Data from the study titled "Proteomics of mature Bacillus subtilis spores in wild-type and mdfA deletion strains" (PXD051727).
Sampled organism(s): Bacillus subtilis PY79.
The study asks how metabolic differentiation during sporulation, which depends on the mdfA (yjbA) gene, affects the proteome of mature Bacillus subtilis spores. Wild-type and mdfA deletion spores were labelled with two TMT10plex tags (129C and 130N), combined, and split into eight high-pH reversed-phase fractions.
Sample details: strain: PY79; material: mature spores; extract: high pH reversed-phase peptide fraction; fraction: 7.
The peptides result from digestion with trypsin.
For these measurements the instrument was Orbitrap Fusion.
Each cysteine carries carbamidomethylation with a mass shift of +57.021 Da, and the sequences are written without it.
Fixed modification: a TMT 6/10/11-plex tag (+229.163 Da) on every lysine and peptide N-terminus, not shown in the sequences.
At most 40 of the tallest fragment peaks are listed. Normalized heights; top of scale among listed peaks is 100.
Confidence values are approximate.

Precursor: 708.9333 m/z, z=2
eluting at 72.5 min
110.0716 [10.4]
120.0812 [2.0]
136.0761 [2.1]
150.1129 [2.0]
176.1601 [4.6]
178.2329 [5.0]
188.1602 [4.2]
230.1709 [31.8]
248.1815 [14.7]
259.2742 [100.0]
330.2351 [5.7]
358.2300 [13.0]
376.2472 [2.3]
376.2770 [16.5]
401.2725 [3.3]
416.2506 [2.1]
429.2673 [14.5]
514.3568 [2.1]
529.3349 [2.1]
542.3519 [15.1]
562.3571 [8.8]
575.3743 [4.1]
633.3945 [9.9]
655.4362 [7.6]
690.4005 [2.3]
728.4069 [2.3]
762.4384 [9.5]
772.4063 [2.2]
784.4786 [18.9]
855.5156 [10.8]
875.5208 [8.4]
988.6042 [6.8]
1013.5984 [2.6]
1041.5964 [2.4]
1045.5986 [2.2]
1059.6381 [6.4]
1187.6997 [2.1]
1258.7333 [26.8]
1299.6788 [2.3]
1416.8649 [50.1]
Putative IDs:
* QALLEAWK [almost certain]
PTMs: only the fixed ones; Elemental formula: C61[13C]8H111N13[15N]2O16; Monoisotopic mass: 1415.8542 Da; Mass error: -1.5 ppm; Matched intensity: 56%; Bonds covered: 7 of 7; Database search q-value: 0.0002; Neutral mass: 1415.852 Da; Stretches of unproven order: none
Interpreted peaks: y1 (376.2770), y2 (562.3571), y3 (633.3945), y4 (762.4384), y5 (875.5208), y6 (988.6042), y7 (1059.6381), b1 (358.2300), b2 (429.2673), b3 (542.3519), b4 (655.4362), b5 (784.4786), b6 (855.5156), b7 (1041.5964), a1 (330.2351), a2 (401.2725), a3 (514.3568), a7 (1013.5984), parent (1416.8649), whole tag (230.1709)